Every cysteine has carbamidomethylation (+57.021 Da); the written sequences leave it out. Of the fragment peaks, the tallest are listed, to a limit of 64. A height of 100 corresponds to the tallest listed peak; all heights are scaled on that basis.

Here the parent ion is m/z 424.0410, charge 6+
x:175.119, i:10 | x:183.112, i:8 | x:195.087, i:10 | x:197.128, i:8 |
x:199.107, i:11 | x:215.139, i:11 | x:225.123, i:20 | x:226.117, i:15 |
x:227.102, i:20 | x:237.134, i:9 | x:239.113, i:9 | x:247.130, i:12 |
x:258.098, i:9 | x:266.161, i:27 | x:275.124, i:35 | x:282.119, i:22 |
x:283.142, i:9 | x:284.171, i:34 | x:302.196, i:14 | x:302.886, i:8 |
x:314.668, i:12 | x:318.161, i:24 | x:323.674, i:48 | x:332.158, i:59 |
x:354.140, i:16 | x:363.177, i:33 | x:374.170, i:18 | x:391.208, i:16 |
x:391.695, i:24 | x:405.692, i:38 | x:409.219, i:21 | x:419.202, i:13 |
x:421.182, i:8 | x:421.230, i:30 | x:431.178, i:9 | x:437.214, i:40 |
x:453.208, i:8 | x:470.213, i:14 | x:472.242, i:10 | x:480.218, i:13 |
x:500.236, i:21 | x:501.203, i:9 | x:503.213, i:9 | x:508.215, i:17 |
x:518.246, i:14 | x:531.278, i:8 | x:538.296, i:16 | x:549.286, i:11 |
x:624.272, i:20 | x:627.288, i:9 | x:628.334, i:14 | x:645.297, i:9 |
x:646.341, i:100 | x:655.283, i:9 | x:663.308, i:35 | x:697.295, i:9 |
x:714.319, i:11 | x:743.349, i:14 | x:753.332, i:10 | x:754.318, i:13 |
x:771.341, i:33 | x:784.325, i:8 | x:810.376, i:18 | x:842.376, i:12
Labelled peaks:
  284.171 y2 +HK
  421.230 y3 +H
  549.286 y4 +Q
  646.341 y5 +P
  323.674 y5^2+
  437.214 b4
  663.308 b6 +PE
  332.158 b6^2+
  810.376 b7 +F
  405.692 b7^2+
  470.213 b8^2+ +E
  266.161 y2-H2O
  531.278 y4-H2O
  225.123 b2-H2O
  419.202 b4-H2O
  645.297 b6-H2O
  215.139 a2
  409.219 a4
  195.087 int GH
  199.107 int PE-CO
  226.117 int PQ
  227.102 int PE
  237.134 int VH
  239.113 int HT
  247.130 int HH-CO
  275.124 int HH
  282.119 int SGH
  354.140 int HTD
  363.177 int PQH
  374.170 int PEF
  421.182 int GHPE
  453.208 int VHTD
  500.236 int PQHH
  503.213 int PEFE
Suggested sequence: (+42.01)-LSGHPEFEAGNVHTDFIPQHHK
Match confidence: about even, 40%
Observed mass: 2538.202 Da

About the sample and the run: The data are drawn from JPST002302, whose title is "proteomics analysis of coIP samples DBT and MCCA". The sample analysed here came from Mus musculus. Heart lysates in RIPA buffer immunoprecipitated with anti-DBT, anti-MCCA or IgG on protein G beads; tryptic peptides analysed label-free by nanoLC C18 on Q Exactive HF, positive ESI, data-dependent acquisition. Sample conditions: treatment: anti-MCCA antibody pull-down. Proteins were cut into peptides with trypsin. The fragments were produced by HCD.